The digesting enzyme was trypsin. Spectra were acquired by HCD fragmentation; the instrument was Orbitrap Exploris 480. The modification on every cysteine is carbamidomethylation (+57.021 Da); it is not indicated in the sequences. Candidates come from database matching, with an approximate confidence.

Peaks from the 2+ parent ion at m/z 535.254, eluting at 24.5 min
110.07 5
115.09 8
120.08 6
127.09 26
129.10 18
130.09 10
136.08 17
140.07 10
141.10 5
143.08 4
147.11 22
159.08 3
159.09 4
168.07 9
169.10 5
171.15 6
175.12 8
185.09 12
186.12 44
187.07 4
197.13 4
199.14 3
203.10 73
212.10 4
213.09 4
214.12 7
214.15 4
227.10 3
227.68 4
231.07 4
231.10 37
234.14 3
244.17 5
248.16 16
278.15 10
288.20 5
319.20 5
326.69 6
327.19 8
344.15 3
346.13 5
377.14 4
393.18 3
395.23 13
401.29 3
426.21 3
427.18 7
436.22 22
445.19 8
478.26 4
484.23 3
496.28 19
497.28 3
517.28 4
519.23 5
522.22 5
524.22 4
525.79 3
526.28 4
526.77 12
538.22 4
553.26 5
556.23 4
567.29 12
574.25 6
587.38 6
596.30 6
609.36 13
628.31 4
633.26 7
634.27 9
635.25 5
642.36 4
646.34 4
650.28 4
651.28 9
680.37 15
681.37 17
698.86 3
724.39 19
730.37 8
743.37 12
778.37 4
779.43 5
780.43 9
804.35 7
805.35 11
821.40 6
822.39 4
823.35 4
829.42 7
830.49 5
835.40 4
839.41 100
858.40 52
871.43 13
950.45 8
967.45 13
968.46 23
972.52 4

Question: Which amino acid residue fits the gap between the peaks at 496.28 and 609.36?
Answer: Observed 113.08, residue mass 113.08, matched to leucine or isoleucine (L/I).

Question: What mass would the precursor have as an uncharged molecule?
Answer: It is 1068.493 Da, since (m/z − 1.00728) × 2 gives that value.

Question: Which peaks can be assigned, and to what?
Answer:
m/z 147.11: y1+
m/z 248.16: y2+
m/z 395.23: y3+
m/z 496.28: y4+
m/z 609.36: y5+
m/z 724.39: y6+
m/z 839.41: y7+
m/z 968.46: y8+
m/z 231.10: b2+
m/z 346.13: b3+
m/z 129.10: y1-H2O+
m/z 130.09: y1-NH3+
m/z 821.40: y7-H2O+
m/z 822.39: y7-NH3+
m/z 950.45: y8-H2O+
m/z 213.09: b2-H2O+
m/z 556.23: b5-H2O+
m/z 203.10: a2+
m/z 445.19: DDLT internal
m/z 120.08: Imm-F

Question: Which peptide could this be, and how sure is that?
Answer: TEDDLTFTK - 0.99

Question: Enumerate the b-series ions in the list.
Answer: b2 and b3.

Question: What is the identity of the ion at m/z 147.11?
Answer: The ion y1+ accounts for m/z 147.11: the last residue (K), charge 1+.